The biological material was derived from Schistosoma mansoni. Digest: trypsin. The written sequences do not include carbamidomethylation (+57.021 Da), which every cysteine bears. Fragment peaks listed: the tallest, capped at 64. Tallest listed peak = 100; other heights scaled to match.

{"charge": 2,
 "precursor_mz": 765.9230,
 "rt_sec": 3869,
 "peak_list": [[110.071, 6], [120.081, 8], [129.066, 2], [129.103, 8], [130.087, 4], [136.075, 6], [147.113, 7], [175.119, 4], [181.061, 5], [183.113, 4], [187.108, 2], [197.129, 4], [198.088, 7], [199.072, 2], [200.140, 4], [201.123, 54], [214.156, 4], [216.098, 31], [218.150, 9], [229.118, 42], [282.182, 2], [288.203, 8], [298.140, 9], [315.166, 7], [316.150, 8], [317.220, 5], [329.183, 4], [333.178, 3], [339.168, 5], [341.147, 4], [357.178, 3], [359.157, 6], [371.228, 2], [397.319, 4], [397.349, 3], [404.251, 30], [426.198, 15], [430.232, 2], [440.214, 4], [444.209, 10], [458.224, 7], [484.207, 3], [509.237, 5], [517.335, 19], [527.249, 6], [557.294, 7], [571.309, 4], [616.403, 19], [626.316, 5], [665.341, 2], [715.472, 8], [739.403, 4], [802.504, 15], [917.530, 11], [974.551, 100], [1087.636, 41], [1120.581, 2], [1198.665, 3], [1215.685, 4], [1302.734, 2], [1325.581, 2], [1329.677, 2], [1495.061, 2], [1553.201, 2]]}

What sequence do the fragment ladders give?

The neutral mass calculated from the precursor m/z 765.9230 and charge 2+ is 1529.831 Da.

y fragments, read from the C-terminus, starting with one water and one proton (19.018):
y1 147.113: +128.095 = K
y2 218.150: +71.037 = A
y3 317.220: +99.070 = V
y4 404.251: +87.031 = S
y5 517.335: +113.084 = L/I
y6 616.403: +99.068 = V
y7 715.472: +99.069 = V
y8 802.504: +87.032 = S
y9 917.530: +115.026 = D
y10 974.551: +57.021 = G
y11 1087.636: +113.085 = L/I
y12 1215.685: +128.049 = Q
y13 1302.734: +87.049 = S
Delta (MH+ - last y): 228.10 = a gap consistent with D + L/I, or E + V, or M + P, or N + N

The b-ion series, read from the N-terminus, with a start of 1.007 (one proton):
b2 229.118: +228.111 = a gap consistent with D + L/I, or E + V, or M + P
b3 316.150: +87.032 = S
b4 444.209: +128.059 = Q
b5 557.294: +113.085 = L/I

These singly charged ions give only part of the sequence: [gap 228.111]SQLGDSVVLSVAK. I and L are not distinguished.

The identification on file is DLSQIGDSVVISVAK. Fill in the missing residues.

DL accounts for the 228.111 gap (calc. 228.111).
Its calculated mass is 1529.830 Da, and the precursor gives 1529.831.

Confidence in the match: confident, 99%
Peak labels: y1 = 147.113, y2 = 218.150, y3 = 317.220, y4 = 404.251, y5 = 517.335, y6 = 616.403, y7 = 715.472, y8 = 802.504, y9 = 917.530, y10 = 974.551, y11 = 1087.636, y12 = 1215.685, y13 = 1302.734, b2 = 229.118, b3 = 316.150, b4 = 444.209, b5 = 557.294, y1-H2O = 129.103, y1-NH3 = 130.087, y2-H2O = 200.140, y12-NH3 = 1198.665, b3-H2O = 298.140, b4-H2O = 426.198, a2 = 201.123, internal SV = 187.108, internal SQ-H2O = 198.088, internal SQ = 216.098, internal LSQ = 329.183, internal GDSV = 359.157, internal ISVA = 371.228